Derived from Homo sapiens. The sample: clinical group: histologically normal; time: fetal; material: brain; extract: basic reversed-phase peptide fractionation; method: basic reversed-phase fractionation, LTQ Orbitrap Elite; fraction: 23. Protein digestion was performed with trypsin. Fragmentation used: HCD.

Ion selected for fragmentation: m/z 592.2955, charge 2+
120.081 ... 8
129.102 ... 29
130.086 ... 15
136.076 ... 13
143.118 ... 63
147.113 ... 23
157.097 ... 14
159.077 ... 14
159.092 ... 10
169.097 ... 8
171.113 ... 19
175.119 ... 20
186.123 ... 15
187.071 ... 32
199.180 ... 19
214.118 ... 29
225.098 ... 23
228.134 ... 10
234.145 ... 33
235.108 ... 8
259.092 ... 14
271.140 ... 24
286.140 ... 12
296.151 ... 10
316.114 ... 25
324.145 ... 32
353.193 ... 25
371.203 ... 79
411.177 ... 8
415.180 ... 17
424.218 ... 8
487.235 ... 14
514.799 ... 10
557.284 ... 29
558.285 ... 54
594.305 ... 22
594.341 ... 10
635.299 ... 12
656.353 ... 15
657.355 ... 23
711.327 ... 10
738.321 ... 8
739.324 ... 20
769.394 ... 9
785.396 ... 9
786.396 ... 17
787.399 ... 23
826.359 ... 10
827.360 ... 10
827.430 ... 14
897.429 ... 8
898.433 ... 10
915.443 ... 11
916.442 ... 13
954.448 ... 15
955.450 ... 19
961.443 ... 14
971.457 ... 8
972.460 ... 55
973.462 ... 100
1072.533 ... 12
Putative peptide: (+42.01)-AVGEEVWHSK
Confidence: 0.99
Competing matches: nothing close
Formula: C53H78N14O17; Calculated monoisotopic mass: 1182.5669 Da; Error: +8.0 ppm; Protein: Neural cell adhesion molecule 1 (NCAM1, P13591); Protein's organism: Homo sapiens; Precursor neutral mass: 1182.576 Da
Identified fragments: 147.113: y1 | 234.145: y2 | 371.203: y3 | 557.284: y4 | 656.353: y5 | 785.396: y6 | 971.457: y8 | 129.102: y1-H2O | 130.086: y1-NH3 | 353.193: y3-H2O | 286.140: int(VGE) | 316.114: int(GEE) | 411.177: int(WHS) | 415.180: int(VGEE) | 159.092: imm(W)